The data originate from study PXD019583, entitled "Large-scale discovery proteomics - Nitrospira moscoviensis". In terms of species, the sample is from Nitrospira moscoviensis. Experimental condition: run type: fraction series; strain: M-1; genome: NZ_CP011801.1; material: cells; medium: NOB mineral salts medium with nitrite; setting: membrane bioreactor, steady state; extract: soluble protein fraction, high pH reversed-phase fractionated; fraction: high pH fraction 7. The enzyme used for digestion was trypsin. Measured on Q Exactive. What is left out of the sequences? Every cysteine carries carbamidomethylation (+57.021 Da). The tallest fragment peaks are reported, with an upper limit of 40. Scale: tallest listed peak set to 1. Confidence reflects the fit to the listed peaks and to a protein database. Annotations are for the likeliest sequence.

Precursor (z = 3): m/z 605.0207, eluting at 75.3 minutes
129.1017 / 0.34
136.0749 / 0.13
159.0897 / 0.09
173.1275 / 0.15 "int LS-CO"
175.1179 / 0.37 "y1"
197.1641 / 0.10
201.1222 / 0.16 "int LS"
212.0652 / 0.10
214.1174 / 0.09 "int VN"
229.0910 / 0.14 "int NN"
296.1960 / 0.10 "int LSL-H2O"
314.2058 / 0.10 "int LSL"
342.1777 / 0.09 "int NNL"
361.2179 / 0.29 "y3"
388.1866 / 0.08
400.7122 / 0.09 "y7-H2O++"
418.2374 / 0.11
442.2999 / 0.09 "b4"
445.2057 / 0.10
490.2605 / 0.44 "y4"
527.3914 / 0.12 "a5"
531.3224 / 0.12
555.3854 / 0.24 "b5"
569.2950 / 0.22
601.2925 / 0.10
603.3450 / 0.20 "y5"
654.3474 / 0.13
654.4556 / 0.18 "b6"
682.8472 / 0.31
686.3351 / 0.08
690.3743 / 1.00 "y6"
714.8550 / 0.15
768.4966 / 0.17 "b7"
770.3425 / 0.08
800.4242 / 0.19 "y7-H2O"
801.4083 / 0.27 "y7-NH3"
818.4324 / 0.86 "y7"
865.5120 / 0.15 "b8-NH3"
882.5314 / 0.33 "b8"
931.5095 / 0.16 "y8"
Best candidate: KLSLIVNNLQSLESVR
Assignment confidence: 99%
Modifications: none | Explained intensity: 73% | Bond coverage: 11 of 15 | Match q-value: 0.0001 | Organism: Nitrospira moscoviensis | Observed mass: 1812.040 Da | Order not fixed by the main ion series: K1-L4, S14-V15